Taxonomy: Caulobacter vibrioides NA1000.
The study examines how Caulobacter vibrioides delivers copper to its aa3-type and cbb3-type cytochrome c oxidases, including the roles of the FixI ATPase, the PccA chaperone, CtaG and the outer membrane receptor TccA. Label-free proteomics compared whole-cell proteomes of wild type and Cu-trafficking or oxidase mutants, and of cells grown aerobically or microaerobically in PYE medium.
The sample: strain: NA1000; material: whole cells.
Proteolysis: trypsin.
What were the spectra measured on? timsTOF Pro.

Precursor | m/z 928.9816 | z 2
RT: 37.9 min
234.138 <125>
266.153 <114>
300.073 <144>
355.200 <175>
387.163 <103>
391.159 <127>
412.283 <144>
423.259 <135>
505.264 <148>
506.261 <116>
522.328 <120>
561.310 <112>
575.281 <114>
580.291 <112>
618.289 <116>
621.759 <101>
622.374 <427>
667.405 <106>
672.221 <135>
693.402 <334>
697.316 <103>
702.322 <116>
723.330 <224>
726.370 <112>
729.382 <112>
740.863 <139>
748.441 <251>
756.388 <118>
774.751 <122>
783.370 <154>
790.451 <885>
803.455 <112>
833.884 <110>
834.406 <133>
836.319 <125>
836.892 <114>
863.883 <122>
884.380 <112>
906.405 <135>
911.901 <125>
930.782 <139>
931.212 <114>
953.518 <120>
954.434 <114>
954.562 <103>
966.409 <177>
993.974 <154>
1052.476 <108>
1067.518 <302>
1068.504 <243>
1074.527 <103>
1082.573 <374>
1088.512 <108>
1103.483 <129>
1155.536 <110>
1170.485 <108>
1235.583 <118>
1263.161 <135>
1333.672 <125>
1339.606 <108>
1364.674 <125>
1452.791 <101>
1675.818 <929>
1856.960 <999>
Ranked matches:
#1 ALGYAGEIEYPAPPPVGR (prob. 0.90)
Mods: none
Formula: C86H129N21O25
Theoretical neutral mass: 1855.9468 Da
Precursor error: +1.0 ppm
Share of listed intensity explained: 32%
Backbone bonds with an ion: 5 of 17
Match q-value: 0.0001
Protein match: Outer membrane lipoprotein Blc (CCNA_03011, A0A0H3CC38)
Position in protein: 152-169
Stretches of unproven order: A1-I8, P13-R18
Explained peaks: 622.374 = y6+ | 693.402 = y7+ | 790.451 = y8+ | 953.518 = y9+ | 1067.518 = b10+ | 1082.573 = y10+ | 1235.583 = b12+ | 1364.674 = y13-NH3+ | 1856.960 = parent+